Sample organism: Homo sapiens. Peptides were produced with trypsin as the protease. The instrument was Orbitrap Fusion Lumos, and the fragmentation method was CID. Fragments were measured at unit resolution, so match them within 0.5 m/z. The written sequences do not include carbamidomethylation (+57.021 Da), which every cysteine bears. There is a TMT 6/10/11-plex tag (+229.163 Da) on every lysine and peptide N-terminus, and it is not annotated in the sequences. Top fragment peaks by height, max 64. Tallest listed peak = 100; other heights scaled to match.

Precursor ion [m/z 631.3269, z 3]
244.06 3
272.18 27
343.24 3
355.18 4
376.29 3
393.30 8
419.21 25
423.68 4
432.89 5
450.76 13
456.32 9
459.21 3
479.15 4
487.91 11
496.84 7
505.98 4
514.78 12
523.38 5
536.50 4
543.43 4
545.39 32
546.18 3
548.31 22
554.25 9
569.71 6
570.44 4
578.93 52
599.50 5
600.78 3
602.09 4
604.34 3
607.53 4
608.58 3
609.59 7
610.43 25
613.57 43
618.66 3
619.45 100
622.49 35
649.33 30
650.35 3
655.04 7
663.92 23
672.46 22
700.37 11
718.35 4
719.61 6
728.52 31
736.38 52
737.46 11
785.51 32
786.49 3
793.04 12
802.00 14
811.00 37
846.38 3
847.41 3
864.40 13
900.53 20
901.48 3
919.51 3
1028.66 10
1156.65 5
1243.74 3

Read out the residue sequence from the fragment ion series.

Given a precursor m/z of 631.3269 and a charge of 3+, the neutral mass equals 1890.959 Da.

y ladder, read from the C-terminal end, beginning with water plus a proton (19.018):
y2 272.18: +253.16 = a gap (could be P + R, in either order)
y3 419.21: +147.03 = tentatively F, or M(+15.99)
y4 548.31: +129.10 = E
y5 649.33: +101.02 = T
y6 736.38: +87.05 = S
y7 864.40: +128.02 = Q
Taking the last y ion from MH+ leaves 1027.57 = a gap, left open

The b ions, taken from the N-terminus, build up from a proton (1.007):
b1 343.24: +342.23 = L/I with the terminal +229.16
b2 456.32: +113.08 = L/I
b3 543.43: +87.11 = S
b4 672.46: +129.03 = E
b5 785.51: +113.05 = L/I
b6 900.53: +115.02 = D
b7 1028.66: +128.13 = Q
b8 1156.65: +127.99 = Q
b9 1243.74: +87.09 = S

The steps fix LLSELDQQSTE<147.03><253.16>, where a mass stands for residues that they leave open. Mass does not tell L from I, so L stands for either.

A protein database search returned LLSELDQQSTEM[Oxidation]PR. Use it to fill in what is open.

- M[Oxidation]: calculated 147.035, observed 147.03
- PR: calculated 253.154, observed 253.16
The whole peptide comes to 1890.956 Da, against 1890.959 measured.

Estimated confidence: 99%
Annotated peaks:
m/z 736.38: y6
m/z 578.93: b8 2+
m/z 613.57: b9-H2O 2+
m/z 811.00: b12 2+
m/z 622.49: b9 2+
m/z 785.51: b5
m/z 545.39: y9-H2O 2+
m/z 728.52: b11-H2O 2+
m/z 649.33: y5
m/z 272.18: y2
m/z 419.21: y3
m/z 663.92: b10-H2O 2+
m/z 672.46: b4
m/z 548.31: y4
m/z 900.53: b6
m/z 802.00: b12-H2O 2+
m/z 864.40: y7
m/z 450.76: b6 2+
m/z 514.78: b7 2+
m/z 487.91: y8-H2O 2+
m/z 1028.66: b7
m/z 554.25: y9 2+
m/z 456.32: b2
m/z 393.30: b5 2+
m/z 496.84: y8 2+
m/z 1156.65: b8
m/z 432.89: y7 2+
m/z 505.98: b7-H2O 2+
m/z 543.43: b3
m/z 423.68: y7-H2O 2+
m/z 718.35: y6-H2O
m/z 1243.74: b9
m/z 901.48: b6 13C
m/z 786.49: b5 13C
m/z 650.35: y5 13C
m/z 846.38: y7-H2O
m/z 343.24: b1